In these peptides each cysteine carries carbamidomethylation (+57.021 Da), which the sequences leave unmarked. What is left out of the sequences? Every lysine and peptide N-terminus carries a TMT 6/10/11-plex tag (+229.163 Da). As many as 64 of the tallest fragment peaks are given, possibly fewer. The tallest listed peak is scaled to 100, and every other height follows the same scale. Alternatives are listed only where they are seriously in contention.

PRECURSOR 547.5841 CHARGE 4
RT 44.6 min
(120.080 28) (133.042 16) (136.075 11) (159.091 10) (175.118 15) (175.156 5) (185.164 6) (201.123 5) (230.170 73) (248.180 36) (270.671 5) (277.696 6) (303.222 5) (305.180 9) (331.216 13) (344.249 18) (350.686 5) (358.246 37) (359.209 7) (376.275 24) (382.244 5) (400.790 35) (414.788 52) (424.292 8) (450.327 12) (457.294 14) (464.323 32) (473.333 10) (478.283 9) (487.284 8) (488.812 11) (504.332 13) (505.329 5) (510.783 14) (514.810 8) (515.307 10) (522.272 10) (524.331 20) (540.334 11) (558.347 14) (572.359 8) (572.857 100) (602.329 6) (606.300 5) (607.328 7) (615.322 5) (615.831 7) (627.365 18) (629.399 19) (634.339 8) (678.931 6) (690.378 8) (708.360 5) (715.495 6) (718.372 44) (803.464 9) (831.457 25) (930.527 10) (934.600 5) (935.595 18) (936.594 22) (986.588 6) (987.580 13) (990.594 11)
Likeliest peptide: AGVTCIVLPAENKK - 0.99
PTMs: only the fixed ones; Monoisotopic mass: 2186.3065 Da; Mass error: +0.3 ppm; Intensity explained: 41%; Bond coverage: 10 of 13; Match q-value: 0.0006; Protein match: Lon protease homolog, mitochondrial (LONP1, P36776); Residues: 905-918; Neutral mass: 2186.307 Da; Order not fixed by the main ion series: A1-V3, N12-K13
Peak identities: y1+ at 376.28, y3++ at 424.29, y4++ at 488.81, y5++ at 524.33, y6++ at 572.86, y6+++ at 382.24, y7++ at 629.40, y8++ at 678.93, b3+ at 457.29, b4+ at 558.35, b5+ at 718.37, b6+ at 831.46, b7+ at 930.53, b4-H2O+ at 540.33, a5+ at 690.38, a6+ at 803.46, imm(C(cam)) at 133.04, intact tag at 230.17

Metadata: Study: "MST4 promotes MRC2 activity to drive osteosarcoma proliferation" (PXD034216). In terms of species, the sample is from Homo sapiens. Recorded for this sample: strain: SaOS-2; material: osteosarcoma cells; tmt mix: MST4 overexpression and empty vector control, three replicates each. For digestion, trypsin was used. These are HCD spectra acquired on Orbitrap Fusion.